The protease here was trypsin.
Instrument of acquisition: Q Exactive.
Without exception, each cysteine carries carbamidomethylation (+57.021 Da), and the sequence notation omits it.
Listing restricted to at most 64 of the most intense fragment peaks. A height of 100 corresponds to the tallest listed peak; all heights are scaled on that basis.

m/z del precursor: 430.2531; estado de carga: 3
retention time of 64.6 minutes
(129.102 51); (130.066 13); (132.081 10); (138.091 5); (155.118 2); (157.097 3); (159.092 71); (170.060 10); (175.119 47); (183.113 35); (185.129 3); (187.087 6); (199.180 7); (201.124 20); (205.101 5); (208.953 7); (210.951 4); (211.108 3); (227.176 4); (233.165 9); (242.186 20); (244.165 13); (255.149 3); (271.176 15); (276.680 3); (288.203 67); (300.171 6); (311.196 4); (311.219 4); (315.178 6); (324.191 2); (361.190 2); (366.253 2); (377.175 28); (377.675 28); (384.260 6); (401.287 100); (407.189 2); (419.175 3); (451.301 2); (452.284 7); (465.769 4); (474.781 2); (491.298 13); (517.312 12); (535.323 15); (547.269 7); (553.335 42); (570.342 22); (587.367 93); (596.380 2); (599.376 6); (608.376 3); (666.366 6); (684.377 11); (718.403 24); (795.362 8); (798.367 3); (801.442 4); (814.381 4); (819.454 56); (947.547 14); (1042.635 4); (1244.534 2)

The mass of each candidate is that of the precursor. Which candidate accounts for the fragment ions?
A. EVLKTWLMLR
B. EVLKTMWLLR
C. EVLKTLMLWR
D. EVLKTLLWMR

Choose B, EVLKTMWLLR. Matches among the b and y ions: 5 for A, 7 for B, 4 for C and 4 for D.

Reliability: 0.99
Peak labels:
175.12  y(1)
288.20  y(2)
401.29  y(3)
587.37  y(4)
718.40  y(5)
819.45  y(6)
947.55  y(7)
271.18  y(2)-NH3
384.26  y(3)-NH3
570.34  y(4)-NH3
801.44  y(6)-H2O
465.77  y(7)-NH3++
211.11  b(2)-H2O
324.19  b(3)-H2O
452.28  b(4)-H2O
553.34  b(5)-H2O
684.38  b(6)-H2O
201.12  a(2)
199.18  internal LL-CO
227.18  internal LL
242.19  internal LK
300.17  internal WL
361.19  internal KTM
419.18  internal TMW
547.27  internal KTMW
159.09  imm(W)